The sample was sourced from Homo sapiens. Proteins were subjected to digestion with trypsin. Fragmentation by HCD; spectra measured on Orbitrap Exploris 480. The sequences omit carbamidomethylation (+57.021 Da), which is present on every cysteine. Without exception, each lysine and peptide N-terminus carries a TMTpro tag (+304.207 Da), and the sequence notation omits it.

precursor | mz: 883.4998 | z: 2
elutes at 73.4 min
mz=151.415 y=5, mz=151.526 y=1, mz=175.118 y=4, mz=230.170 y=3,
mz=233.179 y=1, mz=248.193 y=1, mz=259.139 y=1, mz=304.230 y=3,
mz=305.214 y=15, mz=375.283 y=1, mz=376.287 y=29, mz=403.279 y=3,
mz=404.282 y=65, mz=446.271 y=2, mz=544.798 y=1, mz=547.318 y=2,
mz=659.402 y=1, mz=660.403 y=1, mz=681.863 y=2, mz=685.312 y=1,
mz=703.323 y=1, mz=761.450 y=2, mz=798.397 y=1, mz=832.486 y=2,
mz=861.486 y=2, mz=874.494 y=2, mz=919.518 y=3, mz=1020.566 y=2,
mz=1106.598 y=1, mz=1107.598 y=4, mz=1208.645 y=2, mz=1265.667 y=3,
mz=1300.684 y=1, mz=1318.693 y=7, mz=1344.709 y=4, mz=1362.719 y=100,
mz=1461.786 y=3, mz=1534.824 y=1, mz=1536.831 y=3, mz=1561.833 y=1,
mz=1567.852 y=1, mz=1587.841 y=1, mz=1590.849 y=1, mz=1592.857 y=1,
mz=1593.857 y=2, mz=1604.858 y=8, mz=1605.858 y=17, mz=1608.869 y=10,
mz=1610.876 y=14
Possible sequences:
#1 VPGTSTSATLTGLTR (99%)
Mods: only the fixed ones; Calculated monoisotopic mass: 1764.9906 Da; Precursor error: -3.2 ppm; Protein: Fibronectin (FN1, P02751); Neutral mass: 1764.985 Da; Residues the ladder does not order: G12-T14
Assigned peaks:
* 1362.72 = y_14
* 404.28 = b_1
* 376.29 = a_1
* 305.21 = intact tag
* 175.12 = y_1
* 1344.71 = y_14-18
* 1107.60 = y_11
* 1265.67 = y_13
* 919.52 = y_9
* 1020.57 = y_10
* 874.49 = precursor-18^2
* 681.86 = y_14^2
* 832.49 = y_8
* 1208.65 = y_12
* 547.32 = y_5
* 761.45 = y_7
* 446.27 = y_4
* 259.14 = y_2-17
* 660.40 = y_6
* 659.40 = b_4
* 1106.60 = b_9